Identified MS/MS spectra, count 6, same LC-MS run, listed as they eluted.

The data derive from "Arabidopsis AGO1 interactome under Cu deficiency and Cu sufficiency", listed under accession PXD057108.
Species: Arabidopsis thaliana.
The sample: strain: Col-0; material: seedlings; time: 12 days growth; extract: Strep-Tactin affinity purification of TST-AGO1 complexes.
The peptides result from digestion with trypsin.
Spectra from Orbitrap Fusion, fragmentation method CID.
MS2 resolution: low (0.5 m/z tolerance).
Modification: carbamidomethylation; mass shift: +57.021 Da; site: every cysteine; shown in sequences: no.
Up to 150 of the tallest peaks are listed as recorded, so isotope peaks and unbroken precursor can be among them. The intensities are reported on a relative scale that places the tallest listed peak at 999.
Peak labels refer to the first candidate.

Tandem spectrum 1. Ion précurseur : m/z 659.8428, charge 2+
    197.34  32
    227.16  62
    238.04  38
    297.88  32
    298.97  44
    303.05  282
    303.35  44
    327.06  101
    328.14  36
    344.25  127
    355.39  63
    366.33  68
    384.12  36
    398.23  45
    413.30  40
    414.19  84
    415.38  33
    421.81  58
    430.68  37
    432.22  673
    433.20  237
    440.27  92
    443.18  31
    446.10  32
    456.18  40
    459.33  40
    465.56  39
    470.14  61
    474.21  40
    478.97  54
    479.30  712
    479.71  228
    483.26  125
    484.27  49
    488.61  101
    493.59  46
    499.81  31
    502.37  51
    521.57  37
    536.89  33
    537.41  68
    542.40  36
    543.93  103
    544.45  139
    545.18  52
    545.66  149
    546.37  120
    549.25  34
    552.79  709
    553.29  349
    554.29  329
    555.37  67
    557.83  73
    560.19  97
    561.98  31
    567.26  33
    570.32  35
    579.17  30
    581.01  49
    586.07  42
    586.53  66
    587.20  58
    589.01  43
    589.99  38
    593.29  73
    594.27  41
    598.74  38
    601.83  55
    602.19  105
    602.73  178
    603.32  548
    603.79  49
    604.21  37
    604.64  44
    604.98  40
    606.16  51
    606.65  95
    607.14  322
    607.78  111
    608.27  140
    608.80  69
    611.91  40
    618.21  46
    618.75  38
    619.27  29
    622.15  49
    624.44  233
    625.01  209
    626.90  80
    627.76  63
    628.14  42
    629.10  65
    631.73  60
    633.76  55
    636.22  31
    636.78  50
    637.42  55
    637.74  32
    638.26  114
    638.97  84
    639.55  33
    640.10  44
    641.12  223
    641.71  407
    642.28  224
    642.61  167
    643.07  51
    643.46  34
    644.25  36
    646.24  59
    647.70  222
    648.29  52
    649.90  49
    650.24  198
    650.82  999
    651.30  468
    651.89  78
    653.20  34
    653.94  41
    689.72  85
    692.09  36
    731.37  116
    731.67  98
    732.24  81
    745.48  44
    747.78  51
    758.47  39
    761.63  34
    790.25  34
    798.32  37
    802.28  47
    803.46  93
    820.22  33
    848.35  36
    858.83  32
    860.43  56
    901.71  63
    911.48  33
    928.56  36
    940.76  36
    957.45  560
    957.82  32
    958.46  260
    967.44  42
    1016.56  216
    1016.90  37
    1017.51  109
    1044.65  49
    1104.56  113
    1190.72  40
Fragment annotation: y2 = 303.05 | y3 = 432.22 | y4 = 546.37 | y5 = 603.32 | y6 = 731.37 | y7 = 860.43 | y8 = 957.45 | y8^2 = 479.30 | y9 = 1104.56 | y9^2 = 552.79 | b4 = 459.33 | b9 = 1016.56 | y3-18 = 414.19 | y9-18^2 = 543.93 | b3-18 = 344.25 | b5-18 = 570.32 | prec-18^2 = 650.82 | y3-18 13C = 415.38 | y3 13C = 433.20
Sequences that fit:
  ITFPEKGNEQR: 99%
Modified residues: none
Bond coverage: 8 of 10
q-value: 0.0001

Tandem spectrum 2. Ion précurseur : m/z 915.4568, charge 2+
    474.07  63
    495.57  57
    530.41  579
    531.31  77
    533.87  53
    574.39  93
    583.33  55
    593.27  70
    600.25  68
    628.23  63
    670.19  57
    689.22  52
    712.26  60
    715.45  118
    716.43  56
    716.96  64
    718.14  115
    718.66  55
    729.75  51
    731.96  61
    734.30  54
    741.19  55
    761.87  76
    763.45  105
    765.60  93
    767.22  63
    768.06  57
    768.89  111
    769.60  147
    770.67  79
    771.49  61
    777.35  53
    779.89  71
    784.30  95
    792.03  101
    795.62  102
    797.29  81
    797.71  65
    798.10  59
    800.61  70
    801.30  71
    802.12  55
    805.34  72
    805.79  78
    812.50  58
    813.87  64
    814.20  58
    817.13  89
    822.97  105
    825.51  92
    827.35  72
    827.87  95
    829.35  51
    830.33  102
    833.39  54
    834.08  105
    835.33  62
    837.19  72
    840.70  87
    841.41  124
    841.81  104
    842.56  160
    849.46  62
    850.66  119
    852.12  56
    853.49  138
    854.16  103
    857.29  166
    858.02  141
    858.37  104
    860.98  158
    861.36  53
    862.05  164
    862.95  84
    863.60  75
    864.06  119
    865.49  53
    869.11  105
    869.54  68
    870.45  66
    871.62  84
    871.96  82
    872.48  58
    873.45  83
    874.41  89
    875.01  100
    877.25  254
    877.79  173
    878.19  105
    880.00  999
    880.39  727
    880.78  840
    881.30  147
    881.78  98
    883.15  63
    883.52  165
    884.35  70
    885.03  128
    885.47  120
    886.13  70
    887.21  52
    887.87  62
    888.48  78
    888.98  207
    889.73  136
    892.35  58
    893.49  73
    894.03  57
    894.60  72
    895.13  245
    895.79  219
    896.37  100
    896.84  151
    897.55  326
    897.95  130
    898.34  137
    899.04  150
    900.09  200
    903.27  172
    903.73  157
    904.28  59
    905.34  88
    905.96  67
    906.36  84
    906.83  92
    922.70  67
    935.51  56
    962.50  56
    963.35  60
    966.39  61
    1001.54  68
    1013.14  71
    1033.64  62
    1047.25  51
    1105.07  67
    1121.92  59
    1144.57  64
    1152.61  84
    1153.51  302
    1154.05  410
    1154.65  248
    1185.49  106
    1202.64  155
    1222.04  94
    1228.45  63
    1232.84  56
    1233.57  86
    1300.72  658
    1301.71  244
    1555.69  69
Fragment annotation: y5 = 530.41 | y8 = 849.46 | y11 = 1202.64 | b7 = 853.49 | b11 = 1300.72 | a7 = 825.51 | prec-18^2 = 906.83 | y5 13C = 531.31 | b11 13C = 1301.71
Sequences that fit:
  (pyro)-QNVRFPQQGFDAGVQR: 90%
Modified residues: cyclisation to pyroglutamate on the N-terminus
Bond coverage: 4 of 15
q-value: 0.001

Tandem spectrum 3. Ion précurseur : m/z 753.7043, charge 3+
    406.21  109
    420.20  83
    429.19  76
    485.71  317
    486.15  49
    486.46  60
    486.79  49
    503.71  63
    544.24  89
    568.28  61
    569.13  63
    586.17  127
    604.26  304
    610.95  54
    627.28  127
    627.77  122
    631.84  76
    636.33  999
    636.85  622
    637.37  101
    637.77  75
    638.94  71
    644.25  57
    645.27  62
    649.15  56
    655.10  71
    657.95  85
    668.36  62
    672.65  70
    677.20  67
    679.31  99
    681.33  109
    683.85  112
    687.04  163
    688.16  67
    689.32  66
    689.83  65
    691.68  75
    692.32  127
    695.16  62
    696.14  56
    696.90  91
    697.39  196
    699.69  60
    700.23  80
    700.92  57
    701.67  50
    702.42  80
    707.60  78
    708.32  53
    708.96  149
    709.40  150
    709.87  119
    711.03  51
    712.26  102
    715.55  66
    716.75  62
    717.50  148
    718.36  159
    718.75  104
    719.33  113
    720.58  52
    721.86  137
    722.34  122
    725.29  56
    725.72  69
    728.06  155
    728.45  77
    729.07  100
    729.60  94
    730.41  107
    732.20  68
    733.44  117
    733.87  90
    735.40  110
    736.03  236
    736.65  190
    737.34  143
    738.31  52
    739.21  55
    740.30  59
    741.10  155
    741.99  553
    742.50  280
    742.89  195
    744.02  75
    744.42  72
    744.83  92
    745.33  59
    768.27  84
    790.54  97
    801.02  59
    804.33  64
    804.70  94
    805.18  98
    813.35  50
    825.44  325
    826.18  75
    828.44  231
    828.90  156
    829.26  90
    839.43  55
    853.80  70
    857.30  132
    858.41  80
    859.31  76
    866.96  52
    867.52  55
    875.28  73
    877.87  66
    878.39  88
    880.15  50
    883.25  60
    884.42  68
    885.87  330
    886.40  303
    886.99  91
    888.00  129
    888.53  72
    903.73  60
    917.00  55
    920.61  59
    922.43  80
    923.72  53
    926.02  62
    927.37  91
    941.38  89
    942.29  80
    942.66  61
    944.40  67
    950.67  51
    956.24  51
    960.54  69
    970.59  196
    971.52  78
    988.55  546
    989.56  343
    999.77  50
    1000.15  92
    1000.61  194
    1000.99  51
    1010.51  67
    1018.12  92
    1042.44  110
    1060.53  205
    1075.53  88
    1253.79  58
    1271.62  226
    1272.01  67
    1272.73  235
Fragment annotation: y4 = 406.21 | y6 = 681.33 | y7 = 768.27 | y8 = 825.44 | y10 = 1075.53 | y14^2 = 736.65 | y16^2 = 828.44 | y20^2 = 1000.61 | b6 = 604.26 | b18^2 = 927.37 | y12^2 or b13^2 = 636.33 | y9 or b10 = 988.55 | y12 or b13 = 1271.62
Sequences that fit:
  QMSGTVPSSIPVSYGSFQGTTK: 99%
Modified residues: none
Bond coverage: 8 of 21
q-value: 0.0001

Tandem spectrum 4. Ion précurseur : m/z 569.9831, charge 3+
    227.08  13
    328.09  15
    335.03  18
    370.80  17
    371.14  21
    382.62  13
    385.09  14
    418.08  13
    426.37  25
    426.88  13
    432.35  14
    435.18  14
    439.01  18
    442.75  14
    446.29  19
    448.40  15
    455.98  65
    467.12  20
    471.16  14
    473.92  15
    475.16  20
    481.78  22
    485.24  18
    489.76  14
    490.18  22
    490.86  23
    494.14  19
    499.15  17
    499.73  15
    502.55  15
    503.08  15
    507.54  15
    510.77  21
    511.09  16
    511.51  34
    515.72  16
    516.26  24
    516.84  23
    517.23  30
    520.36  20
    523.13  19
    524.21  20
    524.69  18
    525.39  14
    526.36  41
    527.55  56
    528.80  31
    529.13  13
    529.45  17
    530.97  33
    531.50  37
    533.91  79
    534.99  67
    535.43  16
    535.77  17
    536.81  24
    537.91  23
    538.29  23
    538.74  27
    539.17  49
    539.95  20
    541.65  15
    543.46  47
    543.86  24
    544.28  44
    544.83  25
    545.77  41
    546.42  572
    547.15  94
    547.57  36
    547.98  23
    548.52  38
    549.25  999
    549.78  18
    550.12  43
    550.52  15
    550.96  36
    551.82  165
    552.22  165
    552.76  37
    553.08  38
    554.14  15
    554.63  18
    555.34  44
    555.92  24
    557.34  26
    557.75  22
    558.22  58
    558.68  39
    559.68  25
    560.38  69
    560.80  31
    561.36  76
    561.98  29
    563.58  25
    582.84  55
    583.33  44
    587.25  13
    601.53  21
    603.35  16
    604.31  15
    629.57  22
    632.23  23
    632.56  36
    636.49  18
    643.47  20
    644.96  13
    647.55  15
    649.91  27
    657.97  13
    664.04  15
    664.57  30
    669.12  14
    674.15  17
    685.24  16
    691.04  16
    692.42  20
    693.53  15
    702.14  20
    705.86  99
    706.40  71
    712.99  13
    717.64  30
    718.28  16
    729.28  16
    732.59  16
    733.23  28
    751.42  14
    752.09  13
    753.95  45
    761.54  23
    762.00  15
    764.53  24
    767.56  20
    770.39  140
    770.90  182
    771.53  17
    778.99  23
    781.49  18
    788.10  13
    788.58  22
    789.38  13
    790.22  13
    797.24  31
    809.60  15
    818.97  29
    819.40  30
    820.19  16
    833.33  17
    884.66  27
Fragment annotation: y7 = 764.53 | y10^2 = 547.15 | y13^2 = 705.86 | y14^2 = 770.90 | y15^3 = 546.42
Sequences that fit:
  APEFVALESGAFKLTK: 90%
Modified residues: none
Bond coverage: 5 of 15
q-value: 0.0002
Protein: Single-stranded DNA-binding protein WHY3, chloroplastic (WHY3, Q66GR6)
Organism: Arabidopsis thaliana

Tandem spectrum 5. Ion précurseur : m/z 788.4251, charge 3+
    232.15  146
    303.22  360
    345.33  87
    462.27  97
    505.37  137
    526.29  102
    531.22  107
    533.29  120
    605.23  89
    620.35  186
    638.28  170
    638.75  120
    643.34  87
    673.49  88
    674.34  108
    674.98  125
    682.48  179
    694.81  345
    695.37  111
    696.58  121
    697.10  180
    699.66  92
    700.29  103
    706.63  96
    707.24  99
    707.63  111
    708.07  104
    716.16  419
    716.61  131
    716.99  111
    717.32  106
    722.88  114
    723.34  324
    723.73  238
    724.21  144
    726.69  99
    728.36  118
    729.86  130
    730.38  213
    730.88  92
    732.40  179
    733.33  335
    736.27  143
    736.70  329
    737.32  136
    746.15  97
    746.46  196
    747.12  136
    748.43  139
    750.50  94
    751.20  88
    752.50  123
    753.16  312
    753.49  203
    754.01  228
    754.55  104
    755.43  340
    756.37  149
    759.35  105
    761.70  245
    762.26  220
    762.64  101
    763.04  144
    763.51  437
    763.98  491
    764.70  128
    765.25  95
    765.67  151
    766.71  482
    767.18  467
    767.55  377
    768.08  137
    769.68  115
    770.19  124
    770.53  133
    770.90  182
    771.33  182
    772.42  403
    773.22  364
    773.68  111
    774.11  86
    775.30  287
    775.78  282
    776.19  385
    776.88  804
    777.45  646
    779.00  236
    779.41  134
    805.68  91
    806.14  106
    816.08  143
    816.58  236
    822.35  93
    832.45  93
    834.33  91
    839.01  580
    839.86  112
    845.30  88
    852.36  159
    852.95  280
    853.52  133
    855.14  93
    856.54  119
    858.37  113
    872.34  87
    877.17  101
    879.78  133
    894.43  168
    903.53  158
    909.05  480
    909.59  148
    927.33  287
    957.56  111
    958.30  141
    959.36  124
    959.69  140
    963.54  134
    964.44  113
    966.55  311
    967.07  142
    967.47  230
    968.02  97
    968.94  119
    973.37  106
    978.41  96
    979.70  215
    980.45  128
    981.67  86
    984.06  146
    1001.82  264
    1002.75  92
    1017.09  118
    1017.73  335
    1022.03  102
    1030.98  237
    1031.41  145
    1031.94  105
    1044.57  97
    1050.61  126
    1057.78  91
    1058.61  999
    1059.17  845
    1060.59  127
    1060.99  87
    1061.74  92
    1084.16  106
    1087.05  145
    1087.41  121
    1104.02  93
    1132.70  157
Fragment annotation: y2 = 303.22 | y4 = 505.37 | y5 = 620.35 | y6 = 733.33 | y7 = 832.45 | y11^2 = 682.48 | y12^2 = 746.46 | y15^2 = 909.05 | y16^2 = 966.55 | y17^2 = 1017.09 | y18^2 = 1060.59 | y19^2 = 1104.02 | y19^3 = 736.70 | y20^2 = 1132.70 | b14^2 = 766.71 | b15^2 = 816.08 | b19^2 = 1030.98 | y20^3 or b8-18 = 755.43 | b9 or b16^2 = 872.34
Sequences that fit:
  VGSSTDLIVQRVEFVLDSDKR: 99%
Modified residues: none
Bond coverage: 13 of 20
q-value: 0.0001

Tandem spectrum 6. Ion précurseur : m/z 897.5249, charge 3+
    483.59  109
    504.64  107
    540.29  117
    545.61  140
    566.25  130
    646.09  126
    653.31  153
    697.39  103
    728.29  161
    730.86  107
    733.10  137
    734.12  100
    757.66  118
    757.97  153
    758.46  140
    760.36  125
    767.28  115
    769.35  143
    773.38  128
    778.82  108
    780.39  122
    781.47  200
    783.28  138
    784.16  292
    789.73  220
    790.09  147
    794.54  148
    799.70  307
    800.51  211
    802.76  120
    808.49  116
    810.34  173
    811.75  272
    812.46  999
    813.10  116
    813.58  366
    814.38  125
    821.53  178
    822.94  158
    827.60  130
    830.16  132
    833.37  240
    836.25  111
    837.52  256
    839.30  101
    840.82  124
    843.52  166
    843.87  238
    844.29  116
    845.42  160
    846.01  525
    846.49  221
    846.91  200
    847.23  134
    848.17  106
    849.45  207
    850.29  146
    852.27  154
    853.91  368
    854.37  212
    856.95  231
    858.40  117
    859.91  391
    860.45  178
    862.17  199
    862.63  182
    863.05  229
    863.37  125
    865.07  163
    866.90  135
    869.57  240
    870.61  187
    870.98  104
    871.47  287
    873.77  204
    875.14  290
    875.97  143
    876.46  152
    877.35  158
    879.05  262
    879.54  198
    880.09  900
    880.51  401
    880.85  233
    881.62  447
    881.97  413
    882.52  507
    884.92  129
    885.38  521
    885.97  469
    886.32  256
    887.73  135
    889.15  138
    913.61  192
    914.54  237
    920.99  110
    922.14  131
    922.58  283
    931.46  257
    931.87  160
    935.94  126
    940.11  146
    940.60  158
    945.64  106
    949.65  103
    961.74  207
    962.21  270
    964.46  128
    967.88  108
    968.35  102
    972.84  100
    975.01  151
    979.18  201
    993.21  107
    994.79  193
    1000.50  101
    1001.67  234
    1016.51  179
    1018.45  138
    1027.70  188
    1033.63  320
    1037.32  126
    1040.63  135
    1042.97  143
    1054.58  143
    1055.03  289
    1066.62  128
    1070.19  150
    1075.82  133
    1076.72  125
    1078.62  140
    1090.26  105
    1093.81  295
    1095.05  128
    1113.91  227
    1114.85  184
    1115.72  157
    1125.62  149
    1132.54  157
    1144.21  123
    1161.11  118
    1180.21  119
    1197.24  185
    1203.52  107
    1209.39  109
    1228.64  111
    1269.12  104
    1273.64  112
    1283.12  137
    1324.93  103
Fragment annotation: y5 = 545.61 | y8 = 812.46 | y9 = 913.61 | y11 = 1113.91 | y16^2 = 799.70 | y19^2 = 962.21 | y27^3 = 859.91 | b10 = 881.62 | b12 = 1093.81 | b17^2 = 789.73 | b18^2 = 846.01 | y11 13C = 1114.85
Sequences that fit:
  IAAGNGVGQILVGKEGILSTPAVSAVIR: 90%
Modified residues: none
Bond coverage: 9 of 27
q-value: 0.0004